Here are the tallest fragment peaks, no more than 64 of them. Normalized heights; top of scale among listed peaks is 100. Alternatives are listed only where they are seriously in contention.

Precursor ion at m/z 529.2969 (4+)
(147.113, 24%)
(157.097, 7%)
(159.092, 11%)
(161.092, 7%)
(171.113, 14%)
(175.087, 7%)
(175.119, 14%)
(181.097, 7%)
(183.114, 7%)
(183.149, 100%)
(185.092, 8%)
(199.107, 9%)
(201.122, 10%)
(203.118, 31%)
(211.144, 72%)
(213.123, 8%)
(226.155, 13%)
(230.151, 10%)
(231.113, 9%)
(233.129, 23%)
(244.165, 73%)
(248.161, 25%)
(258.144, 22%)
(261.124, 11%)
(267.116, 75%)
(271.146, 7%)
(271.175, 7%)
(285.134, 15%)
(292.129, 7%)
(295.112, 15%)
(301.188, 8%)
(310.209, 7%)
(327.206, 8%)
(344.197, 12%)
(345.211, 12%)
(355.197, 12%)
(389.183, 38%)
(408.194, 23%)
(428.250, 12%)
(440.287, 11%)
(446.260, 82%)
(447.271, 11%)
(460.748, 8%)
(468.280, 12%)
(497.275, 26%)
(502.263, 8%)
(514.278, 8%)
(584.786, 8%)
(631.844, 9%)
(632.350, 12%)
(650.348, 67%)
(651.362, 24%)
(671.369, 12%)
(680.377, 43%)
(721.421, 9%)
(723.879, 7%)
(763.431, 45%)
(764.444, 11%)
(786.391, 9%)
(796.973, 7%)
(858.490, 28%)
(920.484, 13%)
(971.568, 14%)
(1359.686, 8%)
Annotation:
- y(1) +K, 147.11
- y(2) +P, 244.17
- y(3) +T, 345.21
- y(6) +FTK, 721.42
- y(7) +H, 858.49
- y(8) +I, 971.57
- y(10)^2+ +YQ, 631.84
- y(11)^2+ +P, 680.38
- y(12)^2+ +S, 723.88
- b(3) +SGI, 258.14
- b(4) +P, 355.20
- b(5) +I, 468.28
- y(2)-H2O, 226.16
- y(3)-H2O, 327.21
- y(11)-H2O^2+, 671.37
- a(3), 230.15
- a(5), 440.29
- internal PIV, 310.21
- internal PYQ, 389.18
- internal TKTP, 428.25
- internal PYQI, 502.26
- internal HFTK, 514.28
- internal PYQIHF, 786.39
- y(10)^2+ iso1, 632.35
Candidates:
1) SGIPIVTSPYQIHFTKTPK	95%
Monoisotopic mass: 2113.1572 Da
Precursor mass error: +0.6 ppm
Source protein: Complement C3 (C3, A0A9L0RG95)
Residues: 417-435
Observed mass: 2113.158 Da
Stretches of unproven order: S1-I3, V6-T7, Y10-Q11, F14-K16

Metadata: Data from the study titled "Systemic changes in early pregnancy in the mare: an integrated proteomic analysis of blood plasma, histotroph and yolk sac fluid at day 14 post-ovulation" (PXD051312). The sample was sourced from Equus caballus. The proteins underwent trypsin digestion. The technique used to fragment the peptides was HCD.